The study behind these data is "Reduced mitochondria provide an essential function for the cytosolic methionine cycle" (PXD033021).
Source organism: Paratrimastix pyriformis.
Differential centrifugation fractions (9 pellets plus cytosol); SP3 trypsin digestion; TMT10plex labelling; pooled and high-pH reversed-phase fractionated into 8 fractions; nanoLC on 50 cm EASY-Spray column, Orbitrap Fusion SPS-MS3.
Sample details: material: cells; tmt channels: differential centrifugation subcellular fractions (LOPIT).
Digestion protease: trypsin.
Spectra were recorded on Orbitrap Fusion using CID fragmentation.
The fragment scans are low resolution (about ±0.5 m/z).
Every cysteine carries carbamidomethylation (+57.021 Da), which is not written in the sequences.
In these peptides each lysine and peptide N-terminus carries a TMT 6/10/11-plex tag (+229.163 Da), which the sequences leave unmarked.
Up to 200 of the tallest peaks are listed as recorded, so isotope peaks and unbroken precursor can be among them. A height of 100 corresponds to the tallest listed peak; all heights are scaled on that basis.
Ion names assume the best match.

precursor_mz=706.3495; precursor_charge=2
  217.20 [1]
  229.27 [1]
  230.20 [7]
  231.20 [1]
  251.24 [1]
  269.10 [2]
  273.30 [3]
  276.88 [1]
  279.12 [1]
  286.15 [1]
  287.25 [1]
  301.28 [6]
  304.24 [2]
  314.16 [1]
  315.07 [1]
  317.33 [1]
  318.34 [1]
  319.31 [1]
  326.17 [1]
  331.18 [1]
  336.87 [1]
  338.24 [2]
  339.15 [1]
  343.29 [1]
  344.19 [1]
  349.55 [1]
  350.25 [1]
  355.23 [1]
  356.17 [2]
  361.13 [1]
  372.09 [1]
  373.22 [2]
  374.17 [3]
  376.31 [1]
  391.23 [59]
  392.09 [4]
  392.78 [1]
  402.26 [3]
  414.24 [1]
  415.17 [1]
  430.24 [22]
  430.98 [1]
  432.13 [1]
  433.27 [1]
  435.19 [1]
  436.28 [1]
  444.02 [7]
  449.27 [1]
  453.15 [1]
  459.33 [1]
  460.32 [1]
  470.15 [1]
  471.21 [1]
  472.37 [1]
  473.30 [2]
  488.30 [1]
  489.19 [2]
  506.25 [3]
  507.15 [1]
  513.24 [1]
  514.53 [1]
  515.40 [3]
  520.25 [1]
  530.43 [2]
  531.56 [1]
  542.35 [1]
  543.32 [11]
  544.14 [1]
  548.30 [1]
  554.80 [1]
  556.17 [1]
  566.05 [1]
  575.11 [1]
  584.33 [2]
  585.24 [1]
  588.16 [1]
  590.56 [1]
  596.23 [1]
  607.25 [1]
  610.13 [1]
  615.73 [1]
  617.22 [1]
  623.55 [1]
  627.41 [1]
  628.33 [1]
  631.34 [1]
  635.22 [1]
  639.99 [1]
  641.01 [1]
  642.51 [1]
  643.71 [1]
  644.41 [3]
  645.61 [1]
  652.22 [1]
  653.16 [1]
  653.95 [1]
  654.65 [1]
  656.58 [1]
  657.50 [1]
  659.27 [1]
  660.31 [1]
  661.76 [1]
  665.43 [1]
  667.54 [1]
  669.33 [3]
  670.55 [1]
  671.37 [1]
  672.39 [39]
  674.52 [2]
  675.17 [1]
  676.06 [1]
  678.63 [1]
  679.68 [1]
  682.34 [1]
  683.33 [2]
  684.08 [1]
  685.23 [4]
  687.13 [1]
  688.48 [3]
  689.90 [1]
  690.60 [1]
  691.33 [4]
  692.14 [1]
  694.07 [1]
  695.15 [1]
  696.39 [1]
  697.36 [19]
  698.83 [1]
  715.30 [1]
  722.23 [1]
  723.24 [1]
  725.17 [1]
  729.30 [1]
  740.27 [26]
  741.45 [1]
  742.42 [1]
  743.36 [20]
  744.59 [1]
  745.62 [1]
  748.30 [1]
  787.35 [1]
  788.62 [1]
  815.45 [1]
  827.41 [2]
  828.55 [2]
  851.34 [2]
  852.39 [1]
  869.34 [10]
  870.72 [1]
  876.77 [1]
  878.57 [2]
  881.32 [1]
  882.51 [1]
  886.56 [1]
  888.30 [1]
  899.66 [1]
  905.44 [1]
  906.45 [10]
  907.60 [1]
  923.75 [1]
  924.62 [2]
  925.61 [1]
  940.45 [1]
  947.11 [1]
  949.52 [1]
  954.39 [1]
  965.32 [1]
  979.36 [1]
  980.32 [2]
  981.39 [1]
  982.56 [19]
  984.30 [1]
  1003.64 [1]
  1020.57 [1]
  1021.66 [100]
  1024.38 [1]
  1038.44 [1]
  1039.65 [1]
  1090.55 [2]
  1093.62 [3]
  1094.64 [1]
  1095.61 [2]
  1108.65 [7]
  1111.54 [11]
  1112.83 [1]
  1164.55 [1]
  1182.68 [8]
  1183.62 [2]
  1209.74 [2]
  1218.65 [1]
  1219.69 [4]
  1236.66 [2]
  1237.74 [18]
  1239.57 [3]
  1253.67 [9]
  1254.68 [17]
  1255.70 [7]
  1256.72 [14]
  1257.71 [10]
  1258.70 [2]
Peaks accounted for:
mz,ion
1021.66,b7
391.23,y3
672.39,b4
740.27,y6
430.24,b2
743.36,b5
982.56,y8
697.36,precursor-H2O(2+)
1237.74,b9
1111.54,y9
543.32,b3
906.45,b6
869.34,y7
1108.65,b8
301.28,b1
392.09,y3 iso1
1219.69,b9-H2O
273.30,a1
669.33,y5
506.25,y4
402.26,a2
644.41,a4
515.40,a3
374.17,y3-NH3
1093.62,y9-H2O
489.19,y4-NH3
1090.55,b8-H2O
741.45,y6 iso1
544.14,b3 iso1
1094.64,y9-H2O iso1
907.60,b6 iso1
507.15,y4 iso1
Proposed peptide: AEIEAYDSER (high, 99%)
Modifications: only the fixed ones
Formula: C57[13C]4H95N14[15N]O23
Monoisotopic mass: 1410.6830 Da
Share of listed intensity explained: 65%
Bond coverage: 9 of 9
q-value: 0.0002
Protein: CRE-RME-8 protein (PAPYR_609, A0ABQ8UXX0)
Location: 725-734
Species: Paratrimastix pyriformis
Order not shown by the fragments: none